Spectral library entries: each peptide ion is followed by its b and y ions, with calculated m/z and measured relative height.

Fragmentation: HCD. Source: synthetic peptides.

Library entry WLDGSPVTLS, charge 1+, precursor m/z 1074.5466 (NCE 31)
#1 300.171;21 (b2)
#2 320.182;15 (y3)
#3 415.198;11 (b3)
#4 516.303;100 (y5)
#5 559.251;18 (b5)
#6 755.372;18 (b7)
#7 856.420;9 (b8)
#8 969.504;8 (b9)

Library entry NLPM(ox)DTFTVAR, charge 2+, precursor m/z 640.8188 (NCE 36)
#1 175.119;28 (y1)
#2 228.134;11 (b2)
#3 246.156;11 (y2)
#4 325.187;4 (b3)
#5 345.224;9 (y3)
#6 446.272;23 (y4)
#7 527.255;100 (y9^2)
#8 593.341;30 (y5)
#9 694.388;59 (y6)
#10 809.415;97 (y7)
#11 956.451;34 (y8)
#12 1035.482;3 (b9)
#13 1053.503;32 (y9)

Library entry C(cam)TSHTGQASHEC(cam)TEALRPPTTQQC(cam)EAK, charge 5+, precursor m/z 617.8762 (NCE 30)
#1 147.113;31 (y1)
#2 218.150;52 (y2)
#3 243.592;5 (b4^2)
#4 262.086;11 (b2)
#5 294.116;7 (b5^2)
#6 347.193;7 (y3)
#7 486.177;18 (b4)
#8 507.223;50 (y4)
#9 534.220;6 (b10^2)
#10 580.274;21 (y10^2)
#11 598.741;17 (b11^2)
#12 635.282;63 (y5)
#13 642.944;7 (b17^3)
#14 644.246;6 (b6)
#15 658.325;22 (y11^2)
#16 678.756;17 (b12^2)
#17 714.867;36 (y12^2)
#18 719.333;23 (y18^3)
#19 729.280;9 (b13^2)
#20 741.329;25 (b20^3)
#21 748.344;15 (y19^3)
#22 750.385;100 (y13^2)
#23 763.340;49 (y6)
#24 772.023;34 (y20^3)
#25 775.011;31 (b21^3)
#26 793.802;9 (b14^2)
#27 814.907;57 (y14^2)
#28 817.697;9 (b22^3)
#29 829.320;8 (b15^2)
#30 833.717;39 (y22^3)
#31 860.384;16 (b23^3)
#32 864.388;21 (y7)
#33 865.431;51 (y15^2)
#34 867.399;23 (y23^3)
#35 945.446;32 (y16^2)
#36 1009.967;13 (y17^2)
#37 1159.541;9 (y10)

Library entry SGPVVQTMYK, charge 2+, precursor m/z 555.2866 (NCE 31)
#1 145.061;5 (b2)
#2 147.113;8 (y1)
#3 242.114;15 (b3)
#4 310.176;13 (y2)
#5 341.182;10 (b4)
#6 440.250;4 (b5)
#7 441.217;6 (y3)
#8 483.260;100 (y8^2)
#9 511.771;5 (y9^2)
#10 542.264;13 (y4)
#11 670.323;25 (y5)
#12 769.391;68 (y6)
#13 868.460;22 (y7)
#14 965.512;7 (y8)

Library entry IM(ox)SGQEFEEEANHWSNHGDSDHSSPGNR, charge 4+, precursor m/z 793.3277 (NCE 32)
#1 175.119;49 (y1)
#2 261.127;76 (b2)
#3 348.159;20 (b3)
#4 377.683;18 (y7^2)
#5 405.180;7 (b4)
#6 443.236;70 (y4)
#7 478.713;21 (y9^2)
#8 530.268;39 (y5)
#9 533.239;14 (b5)
#10 564.737;31 (y11^2)
#11 597.251;11 (y16^3)
#12 617.300;62 (y6)
#13 633.266;35 (y12^2)
#14 635.265;11 (y17^3)
#15 658.944;11 (y18^3)
#16 690.288;32 (y13^2)
#17 701.959;14 (y19^3)
#18 733.804;56 (y14^2)
#19 744.973;14 (y20^3)
#20 754.359;85 (y7)
#21 787.987;31 (y21^3)
#22 809.350;7 (b7)
#23 826.843;63 (y15^2)
#24 837.010;55 (y22^3)
#25 869.386;11 (y8)
#26 895.373;32 (y16^2)
#27 941.717;31 (y25^3)
#28 942.376;32 (b25^3)
#29 952.394;30 (y17^2)
#30 953.389;20 (b16^2)
#31 956.418;44 (y9)
#32 970.728;100 (y26^3)
#33 987.913;42 (y18^2)
#34 1052.434;34 (y19^2)
#35 1071.445;15 (y10)
#36 1116.956;32 (y20^2)
#37 1128.466;38 (y11)
#38 1181.477;48 (y21^2)
#39 1255.011;45 (y22^2)
#40 1265.525;8 (y12)
#41 1319.532;23 (y23^2)
#42 1466.600;14 (y14)

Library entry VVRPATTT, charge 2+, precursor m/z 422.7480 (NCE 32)
#1 120.066;100 (y1)
#2 221.113;32 (y2)
#3 355.245;57 (b3)
#4 523.335;28 (b5)
#5 624.383;66 (b6)
#6 646.352;37 (y6)
#7 725.430;37 (b7)

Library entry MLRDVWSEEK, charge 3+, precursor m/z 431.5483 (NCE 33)
#1 147.113;43 (y1)
#2 201.120;6 (b3^2)
#3 245.132;3 (b2)
#4 246.619;2 (y4^2)
#5 258.634;18 (b4^2)
#6 276.155;57 (y2)
#7 389.193;7 (y6^2)
#8 401.233;6 (b3)
#9 405.198;11 (y3)
#10 444.723;2 (b7^2)
#11 492.230;100 (y4)
#12 516.260;60 (b4)
#13 524.757;16 (y8^2)
#14 581.299;54 (y9^2)
#15 615.328;56 (b5)
#16 678.309;20 (y5)
#17 777.378;58 (y6)
#18 801.408;5 (b6)
#19 888.440;2 (b7)
#20 892.405;2 (y7)
#21 1017.482;2 (b8)

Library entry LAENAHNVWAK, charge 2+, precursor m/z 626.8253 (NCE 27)
#1 147.113;32 (y1)
#2 185.128;37 (b2)
#3 218.150;37 (y2)
#4 314.171;11 (b3)
#5 377.703;5 (y6^2)
#6 404.229;30 (y3)
#7 413.222;3 (y7^2)
#8 428.214;7 (b4)
#9 470.243;26 (y8^2)
#10 499.251;9 (b5)
#11 503.298;9 (y4)
#12 518.254;6 (b9^2)
#13 534.765;89 (y9^2)
#14 553.773;7 (b10^2)
#15 570.283;100 (y10^2)
#16 617.341;28 (y5)
#17 636.310;15 (b6)
#18 750.353;15 (b7)
#19 754.399;50 (y6)
#20 825.437;26 (y7)
#21 849.421;35 (b8)
#22 939.480;38 (y8)
#23 1035.501;23 (b9)
#24 1068.522;32 (y9)
#25 1106.538;31 (b10)
#26 1139.559;9 (y10)

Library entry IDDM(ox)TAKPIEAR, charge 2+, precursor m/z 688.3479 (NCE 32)
#1 175.119;19 (y1)
#2 229.118;5 (b2)
#3 246.156;40 (y2)
#4 344.145;15 (b3)
#5 375.199;5 (y3)
#6 443.261;4 (y8^2)
#7 488.283;3 (y4)
#8 491.181;4 (b4)
#9 516.779;14 (y9^2)
#10 565.774;2 (b10^2)
#11 574.292;22 (y10^2)
#12 585.336;100 (y5)
#13 592.228;2 (b5)
#14 631.806;20 (y11^2)
#15 663.265;3 (b6)
#16 713.430;29 (y6)
#17 784.468;27 (y7)
#18 791.360;2 (b7)
#19 885.515;21 (y8)
#20 1001.497;1 (b9)
#21 1032.551;1 (y9)
#22 1130.540;3 (b10)
#23 1262.604;2 (y11)

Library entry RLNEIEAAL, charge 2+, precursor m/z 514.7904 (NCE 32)
#1 132.102;34 (y1)
#2 203.139;25 (y2)
#3 257.143;2 (b4^2)
#4 274.176;2 (y3)
#5 313.685;8 (b5^2)
#6 378.206;9 (b6^2)
#7 384.235;2 (b3)
#8 413.725;3 (b7^2)
#9 513.278;37 (b4)
#10 626.362;29 (b5)
#11 755.405;100 (b6)
#12 826.442;87 (b7)
#13 897.479;45 (b8)

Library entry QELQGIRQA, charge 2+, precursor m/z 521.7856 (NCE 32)
#1 218.114;3 (y2)
#2 258.108;23 (b2)
#3 336.693;3 (y6^2)
#4 371.193;15 (b3)
#5 374.215;30 (y3)
#6 393.235;3 (y7^2)
#7 477.262;11 (b8^2)
#8 487.299;10 (y4)
#9 544.320;100 (y5)
#10 672.379;55 (y6)
#11 785.463;55 (y7)
#12 825.458;1 (b7)
#13 914.505;9 (y8)

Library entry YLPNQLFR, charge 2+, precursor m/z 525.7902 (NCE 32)
#1 175.119;4 (y1)
#2 277.155;8 (b2)
#3 322.187;5 (y2)
#4 387.716;46 (y6^2)
#5 435.271;5 (y3)
#6 444.259;2 (y7^2)
#7 563.330;11 (y4)
#8 677.373;21 (y5)
#9 774.426;100 (y6)
#10 887.510;1 (y7)